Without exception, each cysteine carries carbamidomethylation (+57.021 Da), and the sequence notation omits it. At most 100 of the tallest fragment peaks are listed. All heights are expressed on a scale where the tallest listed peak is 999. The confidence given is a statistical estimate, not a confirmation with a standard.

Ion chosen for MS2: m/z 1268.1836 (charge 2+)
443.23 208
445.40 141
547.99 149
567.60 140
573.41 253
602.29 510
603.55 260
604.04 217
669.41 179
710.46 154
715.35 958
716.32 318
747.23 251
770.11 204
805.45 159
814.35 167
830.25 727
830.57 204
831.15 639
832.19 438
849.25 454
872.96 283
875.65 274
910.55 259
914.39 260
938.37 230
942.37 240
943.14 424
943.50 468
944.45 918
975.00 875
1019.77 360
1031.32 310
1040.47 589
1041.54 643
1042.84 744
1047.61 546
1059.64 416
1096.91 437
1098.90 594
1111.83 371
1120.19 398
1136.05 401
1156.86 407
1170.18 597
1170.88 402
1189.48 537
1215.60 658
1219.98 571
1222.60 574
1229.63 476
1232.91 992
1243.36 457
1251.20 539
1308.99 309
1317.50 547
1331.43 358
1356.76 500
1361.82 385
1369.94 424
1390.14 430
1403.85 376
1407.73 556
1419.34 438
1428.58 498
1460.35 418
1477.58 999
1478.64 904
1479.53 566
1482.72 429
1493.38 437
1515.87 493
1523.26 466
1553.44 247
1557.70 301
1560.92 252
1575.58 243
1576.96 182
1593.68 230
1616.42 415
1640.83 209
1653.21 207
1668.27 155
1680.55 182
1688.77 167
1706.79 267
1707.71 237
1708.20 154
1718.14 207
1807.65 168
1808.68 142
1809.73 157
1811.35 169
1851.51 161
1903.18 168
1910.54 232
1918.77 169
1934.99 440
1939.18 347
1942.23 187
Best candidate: FILELIETVYEEILDLEANLR - fairly high
Molecular formula: C117H187N25O37
Calculated mass: 2534.3520 Da
Precursor error: +0.3 ppm
Share of listed intensity explained: 14%
Bond coverage: 5 of 20
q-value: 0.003
Protein match: Deadenylation-dependent mRNA-decapping factor PAT1 (PAT1, P25644)
Position in protein: 477-497
Order not shown by the fragments: F1-V9, Y10-I13, E17-R21
Peak labels:
602.29 y5
715.35 y6
716.32 y6 13C
830.25 y7
943.50 y8
1040.47 b9-18
1477.58 y12
1478.64 y12 13C

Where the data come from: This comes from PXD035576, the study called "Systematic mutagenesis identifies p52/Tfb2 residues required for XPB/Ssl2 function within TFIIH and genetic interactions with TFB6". The sample was prepared from Saccharomyces cerevisiae. Sample details: material: Rad3-protein A immunoprecipitate (TFIIH) from whole-cell extract; medium: CSM minus leucine; extract: IgG pull-down, TEV elution, trypsin digest. Enzymatic digestion was performed using trypsin. Instrument: Orbitrap Eclipse. Fragment m/z values are accurate only to about 0.5.